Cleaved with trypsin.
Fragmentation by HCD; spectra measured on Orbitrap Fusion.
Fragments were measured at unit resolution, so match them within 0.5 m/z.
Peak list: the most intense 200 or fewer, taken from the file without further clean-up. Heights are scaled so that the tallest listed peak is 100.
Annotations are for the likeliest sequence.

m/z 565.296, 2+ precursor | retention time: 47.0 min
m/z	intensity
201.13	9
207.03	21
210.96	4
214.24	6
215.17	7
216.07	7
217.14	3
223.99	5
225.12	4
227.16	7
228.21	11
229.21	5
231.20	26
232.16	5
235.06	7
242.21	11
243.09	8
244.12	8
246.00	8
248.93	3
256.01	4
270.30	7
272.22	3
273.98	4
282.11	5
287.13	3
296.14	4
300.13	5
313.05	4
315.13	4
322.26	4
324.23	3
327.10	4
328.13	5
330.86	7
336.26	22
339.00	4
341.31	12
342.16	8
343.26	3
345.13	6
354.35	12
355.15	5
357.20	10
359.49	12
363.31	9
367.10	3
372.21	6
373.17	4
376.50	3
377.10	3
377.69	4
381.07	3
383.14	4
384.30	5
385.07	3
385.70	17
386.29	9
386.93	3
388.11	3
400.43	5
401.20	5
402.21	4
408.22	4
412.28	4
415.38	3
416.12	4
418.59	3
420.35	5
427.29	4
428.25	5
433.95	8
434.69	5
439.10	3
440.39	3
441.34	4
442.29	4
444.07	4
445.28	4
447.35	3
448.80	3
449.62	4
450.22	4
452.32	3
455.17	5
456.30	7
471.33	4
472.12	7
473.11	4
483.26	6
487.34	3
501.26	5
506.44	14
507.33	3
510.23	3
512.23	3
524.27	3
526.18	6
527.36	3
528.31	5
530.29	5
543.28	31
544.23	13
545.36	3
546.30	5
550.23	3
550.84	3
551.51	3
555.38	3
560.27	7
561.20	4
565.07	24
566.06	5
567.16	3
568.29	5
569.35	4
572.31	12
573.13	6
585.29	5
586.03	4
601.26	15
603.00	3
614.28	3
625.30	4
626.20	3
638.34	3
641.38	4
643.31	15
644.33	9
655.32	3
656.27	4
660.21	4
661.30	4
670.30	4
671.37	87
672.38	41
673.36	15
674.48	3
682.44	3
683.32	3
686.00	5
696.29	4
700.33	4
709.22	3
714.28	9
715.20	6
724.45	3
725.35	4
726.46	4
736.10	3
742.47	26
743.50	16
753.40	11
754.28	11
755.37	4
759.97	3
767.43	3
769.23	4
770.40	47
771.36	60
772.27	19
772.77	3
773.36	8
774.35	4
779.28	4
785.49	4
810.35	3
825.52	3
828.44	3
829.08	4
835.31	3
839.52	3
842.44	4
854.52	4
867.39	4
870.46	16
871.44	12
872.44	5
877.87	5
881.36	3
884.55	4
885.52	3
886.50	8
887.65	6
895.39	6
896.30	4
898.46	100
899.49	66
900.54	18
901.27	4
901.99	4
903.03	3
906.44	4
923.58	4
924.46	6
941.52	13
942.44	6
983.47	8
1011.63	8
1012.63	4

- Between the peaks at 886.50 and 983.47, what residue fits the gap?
  Between the peaks lies a gap of 96.97, matching proline (P), for which the residue mass is 97.05.

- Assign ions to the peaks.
  771.36 y7 | 456.30 b4 | 543.28 b5 | 886.50 b8 | 983.47 b9 | 341.31 b3-18 or y3-18 | 386.29 y7^2 or b7^2 | 753.40 b7-18 or y7-18 | 544.23 b5 isotope | 772.27 y7 isotope | 887.65 b8 isotope

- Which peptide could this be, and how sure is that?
  TRTPSEVDPK
Match probability: 0.99

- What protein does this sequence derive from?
  Aspartate--tRNA ligase, chloroplastic/mitochondrial (At4g33760, F4JJT9), residues 645 to 654; it is shared, with other genes numbering 3.

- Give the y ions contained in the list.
  y7.